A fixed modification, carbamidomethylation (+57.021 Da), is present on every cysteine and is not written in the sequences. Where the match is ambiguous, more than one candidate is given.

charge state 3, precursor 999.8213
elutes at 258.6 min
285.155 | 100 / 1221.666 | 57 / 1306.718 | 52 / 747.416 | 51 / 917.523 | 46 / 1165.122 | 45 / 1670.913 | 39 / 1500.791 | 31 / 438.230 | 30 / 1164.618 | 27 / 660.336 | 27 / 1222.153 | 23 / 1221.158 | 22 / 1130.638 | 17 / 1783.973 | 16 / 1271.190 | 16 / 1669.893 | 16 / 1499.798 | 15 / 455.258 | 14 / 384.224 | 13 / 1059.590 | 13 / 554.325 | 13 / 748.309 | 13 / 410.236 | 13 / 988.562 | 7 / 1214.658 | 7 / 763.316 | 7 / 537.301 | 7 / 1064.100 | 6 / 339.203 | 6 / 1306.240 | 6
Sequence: WSSCNIFSTQDQAAASIAAAGIPVFAWK (0.60)
Neutral mass: 2996.442 Da
Ion assignments: [(747.416, "y6+"), (748.309, "b6+"), (917.523, "y8+"), (988.562, "y9+"), (1059.590, "y10+"), (1130.638, "y11+")]

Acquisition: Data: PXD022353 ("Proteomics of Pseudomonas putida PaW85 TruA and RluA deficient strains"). The material is from Pseudomonas putida KT2440. Sample details: strain: PaW85 (KT2440 isogenic); material: whole cells; genotype: wild type; medium: M9 glucose + casamino acids; time: mid-log phase. Proteins were proteolysed with trypsin. The instrument used was LTQ Orbitrap XL.